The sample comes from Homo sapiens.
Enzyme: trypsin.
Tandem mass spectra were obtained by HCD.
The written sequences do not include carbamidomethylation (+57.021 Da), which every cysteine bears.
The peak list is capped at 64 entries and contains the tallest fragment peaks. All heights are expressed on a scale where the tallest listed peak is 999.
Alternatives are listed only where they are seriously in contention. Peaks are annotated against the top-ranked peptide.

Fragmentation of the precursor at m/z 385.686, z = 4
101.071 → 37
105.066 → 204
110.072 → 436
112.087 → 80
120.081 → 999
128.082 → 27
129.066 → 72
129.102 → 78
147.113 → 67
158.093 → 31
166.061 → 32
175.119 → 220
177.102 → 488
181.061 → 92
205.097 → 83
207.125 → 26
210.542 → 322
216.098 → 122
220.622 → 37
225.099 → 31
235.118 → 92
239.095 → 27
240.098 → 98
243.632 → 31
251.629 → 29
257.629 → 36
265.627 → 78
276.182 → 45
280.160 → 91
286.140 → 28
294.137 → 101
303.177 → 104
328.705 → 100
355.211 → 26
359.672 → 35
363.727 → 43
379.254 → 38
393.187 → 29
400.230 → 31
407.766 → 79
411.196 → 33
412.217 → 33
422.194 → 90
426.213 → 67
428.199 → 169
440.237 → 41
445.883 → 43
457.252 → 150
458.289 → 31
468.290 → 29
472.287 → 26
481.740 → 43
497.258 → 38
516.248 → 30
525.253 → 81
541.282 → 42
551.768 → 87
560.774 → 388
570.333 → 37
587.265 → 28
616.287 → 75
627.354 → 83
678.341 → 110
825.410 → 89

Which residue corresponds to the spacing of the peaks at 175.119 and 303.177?
The gap equals 128.058 and corresponds to glutamine (Q), which has a residue mass of 128.059.

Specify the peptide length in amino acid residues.
It has 13 residues.

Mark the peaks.
175.119 y1 | 303.177 y2 | 440.237 y3 | 220.622 y3++ | 541.282 y4 | 678.341 y5 | 825.410 y6 | 481.740 y7++ | 525.253 y8++ | 560.774 y9++ | 445.883 y11+++ | 205.097 b2 | 158.093 y1-NH3 | 516.248 y8-H2O++ | 551.768 y9-H2O++ | 616.287 y10-NH3++ | 177.102 a2 | 216.098 internal-SQ | 225.099 internal-SH | 422.194 internal-HFH | 101.071 imm(Q) | 110.072 imm(H) | 112.087 imm(R-NH3) | 120.081 imm(F)

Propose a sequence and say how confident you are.
GFSQASHFHTHQR, probability 99%

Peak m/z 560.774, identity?
The ion observed at m/z 560.774 is y9++. It represents the last 9 residues (ASHFHTHQR), charge 2+.

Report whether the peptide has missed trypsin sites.
Count: 0.

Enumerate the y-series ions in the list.
y1, y2, y3, y4, y5, y6, y7, y8, y9 and y11.

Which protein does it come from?
Zinc finger protein 235 (ZNF235, Q14590), residues 691 to 703.